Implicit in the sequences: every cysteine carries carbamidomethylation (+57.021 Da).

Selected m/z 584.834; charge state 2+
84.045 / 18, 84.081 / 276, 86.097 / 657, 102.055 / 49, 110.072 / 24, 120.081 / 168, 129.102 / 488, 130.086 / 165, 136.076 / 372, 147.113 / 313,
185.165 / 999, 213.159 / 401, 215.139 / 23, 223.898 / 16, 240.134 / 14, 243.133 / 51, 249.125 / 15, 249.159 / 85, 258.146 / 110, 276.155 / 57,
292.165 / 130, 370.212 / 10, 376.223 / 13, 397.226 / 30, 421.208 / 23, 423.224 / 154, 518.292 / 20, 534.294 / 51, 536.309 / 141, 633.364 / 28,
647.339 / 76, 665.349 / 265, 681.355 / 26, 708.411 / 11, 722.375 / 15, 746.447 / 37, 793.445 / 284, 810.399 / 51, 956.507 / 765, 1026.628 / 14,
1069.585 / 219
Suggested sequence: VLYKEIFEK, firm
Elemental formula: C57H89N11O15 | Theoretical neutral mass: 1167.6540 Da | Intensity explained: 96% | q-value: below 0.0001 | Neutral mass: 1167.653 Da | Residues whose order the peaks leave open: none
Interpreted peaks:
84.045 → imm E-H2O
84.081 → imm K-NH3
86.097 → imm L/I
102.055 → imm E
120.081 → imm F
129.102 → y1-H2O
130.086 → y1-NH3
136.076 → imm Y
147.113 → y1
185.165 → a2
213.159 → b2
215.139 → internal EI-CO
243.133 → internal EI
258.146 → y2-H2O
276.155 → y2
292.165 → internal YK
376.223 → b3
397.226 → y6^2
421.208 → internal YKE
423.224 → y3
518.292 → y4-H2O
534.294 → internal LYKE
536.309 → y4
633.364 → b5
647.339 → y5-H2O
665.349 → y5
746.447 → b6
793.445 → y6
956.507 → y7
1069.585 → y8

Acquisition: Sample organism: Nitrososphaera viennensis EN76. Conditions of this sample: strain: EN76; material: cells; treatment: copper limitation (TETA chelator); time: 13 days; extract: TRIzol protein extract. Cleaved with trypsin. The experiment used Q Exactive Plus as its mass spectrometer. These are deconvoluted peaks, so an ion of higher charge, the precursor included, can appear at its 1+ m/z.